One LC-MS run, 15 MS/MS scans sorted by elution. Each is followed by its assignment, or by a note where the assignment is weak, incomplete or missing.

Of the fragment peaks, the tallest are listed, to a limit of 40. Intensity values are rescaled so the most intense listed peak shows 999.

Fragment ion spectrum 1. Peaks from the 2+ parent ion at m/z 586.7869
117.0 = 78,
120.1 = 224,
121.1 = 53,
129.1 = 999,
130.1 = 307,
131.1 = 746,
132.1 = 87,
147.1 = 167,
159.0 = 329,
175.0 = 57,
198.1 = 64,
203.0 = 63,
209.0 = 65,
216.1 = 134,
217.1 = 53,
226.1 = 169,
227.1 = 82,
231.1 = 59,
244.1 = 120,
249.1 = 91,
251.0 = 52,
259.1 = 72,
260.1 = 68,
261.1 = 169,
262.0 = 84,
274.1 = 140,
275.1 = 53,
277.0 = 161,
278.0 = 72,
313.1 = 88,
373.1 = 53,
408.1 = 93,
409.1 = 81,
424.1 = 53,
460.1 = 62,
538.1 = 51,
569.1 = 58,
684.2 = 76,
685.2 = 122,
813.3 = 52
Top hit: SADSKFEFNK 0.99
Mods: none
Bonds covered: 6 of 9
Ions assigned: 120.1 imm. F, 129.1 y1-H2O, 131.1 a2, 147.1 y1, 159.0 b2, 244.1 y2-NH3, 261.1 y2, 274.1 b3, 408.1 y3, 684.2 y5

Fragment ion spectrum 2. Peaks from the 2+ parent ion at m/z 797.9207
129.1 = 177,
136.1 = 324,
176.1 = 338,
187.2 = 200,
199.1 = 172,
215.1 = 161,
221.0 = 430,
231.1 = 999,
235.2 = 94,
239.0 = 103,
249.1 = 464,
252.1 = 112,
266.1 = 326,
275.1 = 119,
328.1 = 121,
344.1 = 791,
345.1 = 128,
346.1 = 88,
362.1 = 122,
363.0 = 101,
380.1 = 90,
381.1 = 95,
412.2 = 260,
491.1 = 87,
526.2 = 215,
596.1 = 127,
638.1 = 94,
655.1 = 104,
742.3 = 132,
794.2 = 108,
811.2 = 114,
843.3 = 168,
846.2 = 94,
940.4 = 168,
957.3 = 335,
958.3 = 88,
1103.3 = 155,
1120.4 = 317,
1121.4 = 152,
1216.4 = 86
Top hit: FTLLYNTSENHKK 0.99
Mods: none
Bonds covered: 10 of 12
Ions assigned: 136.1 imm. Y, 221.0 a2, 231.1 b2-H2O, 249.1 b2, 275.1 y2, 344.1 b3-H2O, 362.1 b3, 412.2 y3, 526.2 y4, 638.1 b5 or y5-NH3, 655.1 y5, 742.3 y6, 843.3 y7, 940.4 b8, 957.3 y8, 958.3 y8 M+1, 1103.3 y9-NH3, 1120.4 y9, 1121.4 y9 M+1

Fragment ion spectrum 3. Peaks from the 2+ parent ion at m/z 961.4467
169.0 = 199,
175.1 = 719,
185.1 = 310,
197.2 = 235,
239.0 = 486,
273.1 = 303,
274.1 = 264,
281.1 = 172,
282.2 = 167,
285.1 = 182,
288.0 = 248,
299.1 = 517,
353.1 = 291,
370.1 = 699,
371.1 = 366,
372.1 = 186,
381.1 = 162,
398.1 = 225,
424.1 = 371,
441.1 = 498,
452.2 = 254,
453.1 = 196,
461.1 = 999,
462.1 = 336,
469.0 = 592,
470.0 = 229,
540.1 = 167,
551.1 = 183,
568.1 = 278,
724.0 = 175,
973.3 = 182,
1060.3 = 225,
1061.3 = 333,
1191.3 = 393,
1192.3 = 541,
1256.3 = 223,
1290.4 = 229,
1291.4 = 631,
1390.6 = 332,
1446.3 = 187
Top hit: VPSNAVVM(+15.99)SNLMSDGNDR 0.50; or VPSNAVVMSNLM(+15.99)SDGNDR 0.35
Ions assigned (first sequence): 169.0 a2, 175.1 y1, 197.2 b2, 370.1 a4, 381.1 b4-NH3, 398.1 b4, 441.1 a5, 452.2 b5-NH3, 461.1 y4, 462.1 y4 M+1, 469.0 b5, 470.0 b5 M+1, 540.1 a6, 551.1 b6-NH3, 568.1 b6

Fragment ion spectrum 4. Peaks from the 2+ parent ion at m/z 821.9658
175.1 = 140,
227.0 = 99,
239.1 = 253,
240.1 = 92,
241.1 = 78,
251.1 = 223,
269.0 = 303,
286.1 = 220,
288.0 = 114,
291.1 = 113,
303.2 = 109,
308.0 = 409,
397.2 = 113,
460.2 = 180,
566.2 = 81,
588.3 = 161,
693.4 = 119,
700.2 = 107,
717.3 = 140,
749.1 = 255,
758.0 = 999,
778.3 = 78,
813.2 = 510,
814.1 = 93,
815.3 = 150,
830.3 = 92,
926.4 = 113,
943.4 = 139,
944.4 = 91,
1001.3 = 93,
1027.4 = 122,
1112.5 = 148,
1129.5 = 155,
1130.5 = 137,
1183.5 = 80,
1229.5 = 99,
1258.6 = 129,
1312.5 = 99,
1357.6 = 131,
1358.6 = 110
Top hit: ERVESVLIEGVERK 0.99
Mods: none
Bonds covered: 9 of 13
Ions assigned: 269.0 b2-NH3, 286.1 b2, 303.2 y2, 588.3 y5, 700.2 b6, 717.3 y6, 830.3 y7, 926.4 b8, 943.4 y8, 944.4 y8 M+1, 1027.4 a9, 1112.5 b10, 1129.5 y10, 1130.5 y10 M+1, 1258.6 y11, 1357.6 y12, 1358.6 y12 M+1

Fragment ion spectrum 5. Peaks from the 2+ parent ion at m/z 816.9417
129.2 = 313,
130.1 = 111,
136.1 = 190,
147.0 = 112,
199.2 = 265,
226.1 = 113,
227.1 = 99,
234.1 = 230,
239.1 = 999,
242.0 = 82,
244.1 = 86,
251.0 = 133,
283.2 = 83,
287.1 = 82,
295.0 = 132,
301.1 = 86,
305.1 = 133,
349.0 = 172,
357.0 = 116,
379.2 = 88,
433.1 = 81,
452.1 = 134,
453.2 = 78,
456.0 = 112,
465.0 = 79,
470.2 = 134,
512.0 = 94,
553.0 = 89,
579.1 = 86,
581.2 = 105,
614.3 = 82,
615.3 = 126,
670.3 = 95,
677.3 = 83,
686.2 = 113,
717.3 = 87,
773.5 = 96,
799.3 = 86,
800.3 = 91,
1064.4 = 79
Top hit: ILKDVTYNAYFASK 0.99
Mods: none
Bonds covered: 11 of 13
Ions assigned: 129.2 y1-H2O, 136.1 imm. Y, 147.0 y1, 199.2 a2, 227.1 b2, 234.1 y2, 287.1 y3-H2O, 305.1 y3, 452.1 y4, 470.2 b4, 615.3 y5, 670.3 b6, 686.2 y6, 800.3 y7, 1064.4 y9

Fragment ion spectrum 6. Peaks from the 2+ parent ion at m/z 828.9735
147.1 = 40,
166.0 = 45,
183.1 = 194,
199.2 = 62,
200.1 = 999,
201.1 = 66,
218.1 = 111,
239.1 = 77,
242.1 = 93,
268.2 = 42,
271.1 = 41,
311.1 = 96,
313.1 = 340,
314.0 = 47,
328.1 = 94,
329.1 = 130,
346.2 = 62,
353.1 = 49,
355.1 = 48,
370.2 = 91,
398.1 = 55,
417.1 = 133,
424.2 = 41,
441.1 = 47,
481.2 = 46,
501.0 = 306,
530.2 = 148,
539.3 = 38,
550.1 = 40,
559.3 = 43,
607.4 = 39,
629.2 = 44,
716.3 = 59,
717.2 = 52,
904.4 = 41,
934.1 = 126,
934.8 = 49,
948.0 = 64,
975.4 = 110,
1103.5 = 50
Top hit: AQILQQASTSVLAQAK 0.99
Mods: none
Bonds covered: 11 of 15
Ions assigned: 147.1 y1, 183.1 b2-NH3, 200.1 b2 or y2-H2O, 218.1 y2, 313.1 b3, 328.1 y3-H2O, 329.1 y3-NH3, 346.2 y3, 398.1 a4, 417.1 y4, 530.2 y5, 607.4 y12-H2O 2+, 629.2 y6, 716.3 y7, 904.4 y9, 975.4 y10, 1103.5 y11

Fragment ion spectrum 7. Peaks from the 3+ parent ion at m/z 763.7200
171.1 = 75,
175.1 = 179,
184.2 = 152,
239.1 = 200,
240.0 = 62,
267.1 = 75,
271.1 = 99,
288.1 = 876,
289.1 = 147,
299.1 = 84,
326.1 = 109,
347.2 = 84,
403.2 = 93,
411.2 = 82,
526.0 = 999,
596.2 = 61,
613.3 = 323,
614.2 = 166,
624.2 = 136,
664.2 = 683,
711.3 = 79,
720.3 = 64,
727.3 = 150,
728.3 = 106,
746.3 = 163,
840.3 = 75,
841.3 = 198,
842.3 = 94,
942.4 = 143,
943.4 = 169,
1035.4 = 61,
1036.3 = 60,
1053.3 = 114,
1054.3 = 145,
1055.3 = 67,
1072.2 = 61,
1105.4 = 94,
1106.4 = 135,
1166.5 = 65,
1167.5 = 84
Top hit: VAQQFHEGSSIYTNNPLDLR 0.99
Mods: none
Bonds covered: 12 of 19
Ions assigned: 171.1 b2, 175.1 y1, 271.1 a3 or y2-NH3, 288.1 y2, 299.1 b3, 403.2 y3, 596.2 y5-NH3, 613.3 y5, 614.2 y5 M+1, 664.2 y17 3+, 711.3 b6, 727.3 y6, 840.3 b7, 841.3 y7, 842.3 y7 M+1, 942.4 y8, 1053.3 b10-H2O, 1105.4 y9, 1166.5 b11-H2O, 1167.5 b11-NH3

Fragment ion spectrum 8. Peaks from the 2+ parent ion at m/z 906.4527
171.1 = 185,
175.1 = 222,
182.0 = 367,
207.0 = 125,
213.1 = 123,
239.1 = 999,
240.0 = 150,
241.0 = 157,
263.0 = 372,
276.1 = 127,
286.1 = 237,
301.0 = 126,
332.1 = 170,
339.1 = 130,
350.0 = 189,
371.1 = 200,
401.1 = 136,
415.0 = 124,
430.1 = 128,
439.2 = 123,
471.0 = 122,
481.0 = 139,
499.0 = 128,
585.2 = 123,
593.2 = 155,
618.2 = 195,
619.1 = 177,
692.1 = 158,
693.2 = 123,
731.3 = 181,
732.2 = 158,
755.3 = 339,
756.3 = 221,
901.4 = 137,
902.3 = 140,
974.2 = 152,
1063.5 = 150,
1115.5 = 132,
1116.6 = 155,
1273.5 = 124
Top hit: DM(+15.99)SFTVVDGIIGNQTAK 0.90
Mods: oxidation on M2
Bonds covered: 6 of 16
Ions assigned: 263.0 b2, 332.1 b3-H2O, 350.0 b3, 430.1 y4-NH3, 618.2 y6, 731.3 y7, 901.4 y9, 1115.5 y11

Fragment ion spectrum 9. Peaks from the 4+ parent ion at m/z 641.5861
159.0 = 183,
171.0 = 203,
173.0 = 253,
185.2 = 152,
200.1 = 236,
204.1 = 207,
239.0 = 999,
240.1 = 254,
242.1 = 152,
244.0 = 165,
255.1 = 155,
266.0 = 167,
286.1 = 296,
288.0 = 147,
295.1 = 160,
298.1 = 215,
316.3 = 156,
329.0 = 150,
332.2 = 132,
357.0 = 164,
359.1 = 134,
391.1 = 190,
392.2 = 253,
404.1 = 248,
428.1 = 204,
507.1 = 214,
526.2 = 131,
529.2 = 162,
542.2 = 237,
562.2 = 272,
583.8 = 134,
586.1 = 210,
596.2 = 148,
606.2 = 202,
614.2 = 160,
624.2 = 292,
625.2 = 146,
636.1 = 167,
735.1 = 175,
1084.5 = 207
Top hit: LGDAVDFQVFTHKGVTLVEDTSGK 0.90
Mods: none
Bonds covered: 8 of 23
Ions assigned: 171.0 b2, 204.1 y2, 286.1 b3, 357.0 b4, 392.2 y4, 507.1 y5, 636.1 y6, 735.1 y7

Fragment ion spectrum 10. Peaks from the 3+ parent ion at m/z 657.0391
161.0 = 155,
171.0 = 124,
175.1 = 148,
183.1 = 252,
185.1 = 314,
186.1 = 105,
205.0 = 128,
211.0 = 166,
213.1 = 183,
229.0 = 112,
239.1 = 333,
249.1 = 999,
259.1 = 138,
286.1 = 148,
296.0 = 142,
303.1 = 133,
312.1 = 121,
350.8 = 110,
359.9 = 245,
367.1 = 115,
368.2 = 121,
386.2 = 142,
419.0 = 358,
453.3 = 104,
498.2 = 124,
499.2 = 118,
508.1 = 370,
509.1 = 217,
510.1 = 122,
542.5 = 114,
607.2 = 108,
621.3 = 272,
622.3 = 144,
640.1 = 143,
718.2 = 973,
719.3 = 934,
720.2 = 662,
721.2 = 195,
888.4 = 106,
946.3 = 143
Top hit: VLTALLNANNGGLPLTMTR 0.90
Mods: none
Bonds covered: 7 of 18
Ions assigned: 175.1 y1, 185.1 a2, 213.1 b2, 259.1 y2-NH3, 286.1 a3, 359.9 y6 2+, 367.1 b4-H2O, 498.2 b5, 508.1 y4, 621.3 y5, 622.3 y5 M+1, 718.2 y6, 888.4 y8

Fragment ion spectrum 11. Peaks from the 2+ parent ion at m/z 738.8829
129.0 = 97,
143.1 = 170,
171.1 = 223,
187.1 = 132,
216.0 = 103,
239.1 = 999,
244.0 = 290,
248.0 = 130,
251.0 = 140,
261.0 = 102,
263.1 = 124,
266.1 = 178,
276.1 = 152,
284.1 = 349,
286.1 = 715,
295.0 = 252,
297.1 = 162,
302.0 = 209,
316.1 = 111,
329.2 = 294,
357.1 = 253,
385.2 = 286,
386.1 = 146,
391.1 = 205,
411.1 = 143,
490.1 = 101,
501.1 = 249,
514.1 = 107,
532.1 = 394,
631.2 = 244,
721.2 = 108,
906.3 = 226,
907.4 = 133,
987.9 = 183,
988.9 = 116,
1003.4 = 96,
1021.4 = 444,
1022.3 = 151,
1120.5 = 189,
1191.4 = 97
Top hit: LGDAVDFQVFTHK 0.99
Mods: none
Bonds covered: 9 of 12
Ions assigned: 129.0 y1-H2O, 143.1 a2, 171.1 b2, 266.1 y2-H2O, 284.1 y2, 286.1 b3, 329.2 a4, 357.1 b4, 385.2 y3, 532.1 y4, 631.2 y5, 906.3 y7, 907.4 y7 M+1, 1003.4 y8-H2O, 1021.4 y8, 1022.3 y8 M+1, 1120.5 y9, 1191.4 y10

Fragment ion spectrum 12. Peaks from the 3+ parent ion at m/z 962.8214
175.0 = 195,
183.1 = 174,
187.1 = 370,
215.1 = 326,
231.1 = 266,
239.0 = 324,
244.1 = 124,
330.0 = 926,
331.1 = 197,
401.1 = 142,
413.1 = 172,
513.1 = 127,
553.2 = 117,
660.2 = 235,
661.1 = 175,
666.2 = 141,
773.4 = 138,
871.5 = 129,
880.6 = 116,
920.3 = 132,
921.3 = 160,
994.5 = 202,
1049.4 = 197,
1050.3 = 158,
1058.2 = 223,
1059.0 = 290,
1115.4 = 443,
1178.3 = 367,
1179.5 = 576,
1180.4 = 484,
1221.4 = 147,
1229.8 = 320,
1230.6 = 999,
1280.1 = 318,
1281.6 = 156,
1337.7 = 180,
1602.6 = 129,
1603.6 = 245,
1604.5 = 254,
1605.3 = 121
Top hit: VDDVTEIEQVRPLVDEEFINGWQR 0.99
Mods: none
Bonds covered: 11 of 23
Ions assigned: 175.0 y1, 187.1 a2, 215.1 b2, 330.0 b3, 401.1 a4, 513.1 b5-NH3, 660.2 y5, 773.4 y6, 920.3 y7, 1049.4 y8, 1050.3 y8 M+1, 1058.2 y17 2+, 1179.5 y19 2+, 1229.8 y20 2+, 1602.6 y13

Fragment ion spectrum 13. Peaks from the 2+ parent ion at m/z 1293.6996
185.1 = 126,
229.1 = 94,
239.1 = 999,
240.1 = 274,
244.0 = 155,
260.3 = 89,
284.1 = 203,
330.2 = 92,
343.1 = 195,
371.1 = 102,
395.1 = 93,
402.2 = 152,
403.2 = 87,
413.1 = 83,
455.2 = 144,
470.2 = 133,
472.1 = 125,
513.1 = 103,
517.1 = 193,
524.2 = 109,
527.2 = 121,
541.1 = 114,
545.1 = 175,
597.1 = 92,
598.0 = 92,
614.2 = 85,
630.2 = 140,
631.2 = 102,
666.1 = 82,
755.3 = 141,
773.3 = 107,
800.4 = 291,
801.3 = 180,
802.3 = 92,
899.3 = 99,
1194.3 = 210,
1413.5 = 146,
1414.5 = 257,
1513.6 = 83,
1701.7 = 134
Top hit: TTVQDIDITSVGGSQNAVGIIDAALK 0.90
Mods: none
Bonds covered: 7 of 25
Ions assigned: 185.1 b2-H2O, 284.1 b3-H2O, 402.2 y4, 413.1 b4-NH3, 517.1 y5, 527.2 b5-H2O, 545.1 b5, 630.2 y6, 755.3 b7-H2O, 773.3 b7, 800.4 y8 or y17 2+, 899.3 y9, 1413.5 y15

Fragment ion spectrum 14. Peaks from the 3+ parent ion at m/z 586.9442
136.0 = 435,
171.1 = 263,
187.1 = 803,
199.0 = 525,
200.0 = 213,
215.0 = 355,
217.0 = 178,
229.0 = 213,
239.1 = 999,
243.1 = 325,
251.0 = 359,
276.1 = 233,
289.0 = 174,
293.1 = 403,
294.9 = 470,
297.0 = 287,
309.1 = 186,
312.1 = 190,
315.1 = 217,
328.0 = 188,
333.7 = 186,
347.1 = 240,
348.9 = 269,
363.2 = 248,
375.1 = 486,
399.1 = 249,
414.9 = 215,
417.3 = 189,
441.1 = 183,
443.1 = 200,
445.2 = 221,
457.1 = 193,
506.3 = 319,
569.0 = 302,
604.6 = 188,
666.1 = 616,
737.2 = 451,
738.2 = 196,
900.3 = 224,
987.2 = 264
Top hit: DVIESEVSYAC(+57.02)MVTR 0.99
Mods: carbamidomethylation on C11
Bonds covered: 10 of 14
Ions assigned: 136.0 imm. Y, 187.1 a2, 215.0 b2, 276.1 y2, 328.0 b3, 333.7 y5 2+, 375.1 y3, 457.1 b4, 506.3 y4, 666.1 y5, 737.2 y6, 738.2 y6 M+1, 900.3 y7, 987.2 y8

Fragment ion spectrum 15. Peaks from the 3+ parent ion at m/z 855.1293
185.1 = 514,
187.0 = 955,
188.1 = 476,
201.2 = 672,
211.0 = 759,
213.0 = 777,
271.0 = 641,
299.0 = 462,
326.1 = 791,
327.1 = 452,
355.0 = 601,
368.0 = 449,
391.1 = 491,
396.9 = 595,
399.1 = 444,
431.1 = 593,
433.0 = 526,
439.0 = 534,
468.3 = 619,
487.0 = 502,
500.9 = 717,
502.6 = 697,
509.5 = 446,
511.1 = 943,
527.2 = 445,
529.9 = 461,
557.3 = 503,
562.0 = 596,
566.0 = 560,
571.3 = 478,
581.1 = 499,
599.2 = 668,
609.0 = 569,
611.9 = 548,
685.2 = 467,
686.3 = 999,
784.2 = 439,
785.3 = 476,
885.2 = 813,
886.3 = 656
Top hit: TIAEAIGEVVPDLLGSLTVSSNSYK 0.90
Mods: none
Bonds covered: 7 of 24
Ions assigned: 187.0 a2, 396.9 y3, 511.1 y4, 599.2 b6, 685.2 y6, 784.2 y7, 785.3 b8, 885.2 y8

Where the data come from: Species in the dataset: Vibrio cholerae O1 biovar El Tor str. N16961 and Vibrio phage ICP1_2006_E. The sample: strain: ICP1_2006_Dha_E deltaCRISPR deltacas2-3; material: purified ICP1 virions; genotype: PLE-negative host; treatment: infection with ICP1_2006_Dha_E deltaCRISPR deltacas2-3 at MOI 2.5. Peptides were produced with trypsin as the protease. Instrument used: Orbitrap Fusion Lumos. Fragmentation used: HCD. Fragment masses are of low resolution, good to about 0.5 m/z.